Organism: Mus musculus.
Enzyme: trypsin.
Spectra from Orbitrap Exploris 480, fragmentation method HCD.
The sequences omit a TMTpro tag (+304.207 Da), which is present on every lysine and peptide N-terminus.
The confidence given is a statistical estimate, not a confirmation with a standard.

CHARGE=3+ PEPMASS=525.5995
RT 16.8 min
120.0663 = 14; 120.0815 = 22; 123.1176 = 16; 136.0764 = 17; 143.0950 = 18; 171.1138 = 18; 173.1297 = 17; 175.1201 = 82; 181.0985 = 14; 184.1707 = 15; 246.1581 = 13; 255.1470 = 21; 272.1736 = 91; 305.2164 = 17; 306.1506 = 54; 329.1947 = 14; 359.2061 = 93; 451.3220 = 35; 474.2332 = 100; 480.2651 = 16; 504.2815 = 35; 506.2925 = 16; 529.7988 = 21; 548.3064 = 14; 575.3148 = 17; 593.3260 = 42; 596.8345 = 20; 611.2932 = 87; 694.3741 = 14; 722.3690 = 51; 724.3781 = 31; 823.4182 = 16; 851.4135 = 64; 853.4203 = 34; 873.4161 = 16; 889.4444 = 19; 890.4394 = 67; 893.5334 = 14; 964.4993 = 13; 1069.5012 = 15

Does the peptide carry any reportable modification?
None to report.

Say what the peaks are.
- y4, 474.2332
- y3, 359.2061
- y2, 272.1736
- y5, 611.2932
- y1, 175.1201
- b6, 851.4135
- y5++, 306.1506
- b5, 722.3690
- b4, 593.3260
- y7, 853.4203
- y6, 724.3781
- y2-NH3, 255.1470
- b4-H2O, 575.3148
- cleaved tag, 305.2164
- a6, 823.4182
- b3, 506.2925
- y9, 1069.5012
- a5, 694.3741
- b7, 964.4993

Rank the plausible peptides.
GGSSEELHDSPR
Certainty: 99%
Other contenders: none

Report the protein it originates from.
Hepatoma-derived growth factor-related protein 2 (Hdgfl2, Q3UMU9), residues 626 to 637.

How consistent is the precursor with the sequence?
Computed m/z 525.5958, giving +7.0 ppm error.

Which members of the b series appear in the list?
b3, b4, b5, b6 and b7.

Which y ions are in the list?
y1, y2, y3, y4, y5, y6, y7 and y9.